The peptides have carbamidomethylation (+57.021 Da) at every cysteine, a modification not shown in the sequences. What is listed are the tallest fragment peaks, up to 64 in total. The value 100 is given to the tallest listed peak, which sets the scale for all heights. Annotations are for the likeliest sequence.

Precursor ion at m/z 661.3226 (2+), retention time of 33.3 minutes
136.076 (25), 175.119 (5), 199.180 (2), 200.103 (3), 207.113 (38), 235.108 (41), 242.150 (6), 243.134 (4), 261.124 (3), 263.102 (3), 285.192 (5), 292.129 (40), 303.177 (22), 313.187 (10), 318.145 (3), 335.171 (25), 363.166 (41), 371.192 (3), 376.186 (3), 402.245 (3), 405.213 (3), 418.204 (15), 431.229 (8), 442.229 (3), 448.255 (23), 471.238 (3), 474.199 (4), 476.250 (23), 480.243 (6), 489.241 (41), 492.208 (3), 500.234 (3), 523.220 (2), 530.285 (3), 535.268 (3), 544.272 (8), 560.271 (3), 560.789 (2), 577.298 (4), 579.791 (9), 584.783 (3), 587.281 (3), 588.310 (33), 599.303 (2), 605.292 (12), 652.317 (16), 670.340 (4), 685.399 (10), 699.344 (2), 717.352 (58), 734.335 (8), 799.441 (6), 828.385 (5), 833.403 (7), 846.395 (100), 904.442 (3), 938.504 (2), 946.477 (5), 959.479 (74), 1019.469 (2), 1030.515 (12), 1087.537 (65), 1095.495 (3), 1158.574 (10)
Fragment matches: Imm-Y (136.076), y_1+ (175.119), internal AGA (200.103), a_2+ (207.113), b_2+ (235.108), internal GAL (242.150), internal LE (243.134), b_3+ (292.129), y_3+ (303.177), internal AGAL (313.187), a_4+ (335.171), b_4+ (363.166), internal GALE (371.192), y_4+ (418.204), a_5+ (448.255), b_5+ (476.250), y_9++ (480.243), y_5+ (489.241), y_11-H2O++ (535.268), y_11++ (544.272), a_6+ (577.298), y_12++ (579.791), b_6-H2O+ (587.281), y_6+ (588.310), b_6+ (605.292), precursor-H2O++ (652.317), y_7-H2O+ (699.344), y_7+ (717.352), b_7+ (734.335), y_8-H2O+ (828.385), b_8+ (833.403), y_8+ (846.395), b_9+ (904.442), y_9+ (959.479), b_10+ (1019.469), y_10+ (1030.515), y_11+ (1087.537), y_12+ (1158.574)
Ranked matches:
  YAGALEEVADGAR [99%]
Error: -0.3 ppm | Share of listed intensity explained: 90% | Residues the ladder does not order: G11-A12

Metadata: Recorded for this sample: run type: standard. Fragmented using HCD. Sample: chemically synthesised peptides.